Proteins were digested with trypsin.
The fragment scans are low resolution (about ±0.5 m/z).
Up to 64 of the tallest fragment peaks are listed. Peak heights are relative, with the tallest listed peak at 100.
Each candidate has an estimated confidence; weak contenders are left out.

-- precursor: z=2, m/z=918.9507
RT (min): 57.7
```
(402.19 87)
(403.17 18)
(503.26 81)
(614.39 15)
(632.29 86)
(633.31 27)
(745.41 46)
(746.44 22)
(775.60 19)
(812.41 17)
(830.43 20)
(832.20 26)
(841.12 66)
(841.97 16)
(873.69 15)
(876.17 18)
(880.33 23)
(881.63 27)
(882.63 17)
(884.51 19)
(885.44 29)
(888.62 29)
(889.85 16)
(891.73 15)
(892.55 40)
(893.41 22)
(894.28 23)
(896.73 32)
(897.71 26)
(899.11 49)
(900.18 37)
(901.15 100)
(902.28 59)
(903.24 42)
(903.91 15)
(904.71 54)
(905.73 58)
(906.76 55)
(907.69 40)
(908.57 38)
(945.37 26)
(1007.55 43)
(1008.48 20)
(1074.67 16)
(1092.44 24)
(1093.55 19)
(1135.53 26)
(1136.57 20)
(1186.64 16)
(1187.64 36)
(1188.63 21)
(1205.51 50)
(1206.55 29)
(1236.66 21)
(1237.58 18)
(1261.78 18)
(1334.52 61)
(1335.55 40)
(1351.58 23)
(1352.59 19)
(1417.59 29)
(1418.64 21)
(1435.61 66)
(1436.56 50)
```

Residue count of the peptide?
Residue count: 17.

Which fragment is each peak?
402.19 [y4] | 503.26 [y5] | 632.29 [y6] | 745.41 [y7] | 892.55 [y8] | 1007.55 [y9] | 1135.53 [y10] | 1236.66 [y11] | 1351.58 [y12] | 841.12 [y15++] | 830.43 [b8] | 945.37 [b9] | 1092.44 [b10] | 1205.51 [b11] | 1334.52 [b12] | 1435.61 [b13] | 812.41 [b8-H2O] | 1417.59 [b13-H2O] | 403.17 [y4 M+1] | 633.31 [y6 M+1] | 746.44 [y7 M+1] | 893.41 [y8 M+1] | 1008.48 [y9 M+1] | 1093.55 [b10 M+1] | 1136.57 [y10 M+1] | 1206.55 [b11 M+1] | 1237.58 [y11 M+1] | 1335.55 [b12 M+1] | 1352.59 [y12 M+1] | 1436.56 [b13 M+1]

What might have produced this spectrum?
GVLDTDTQDFIETPSAK
Probability correct: 0.99

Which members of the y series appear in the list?
y4, y5, y6, y7, y8, y9, y10, y11, y12 and y15.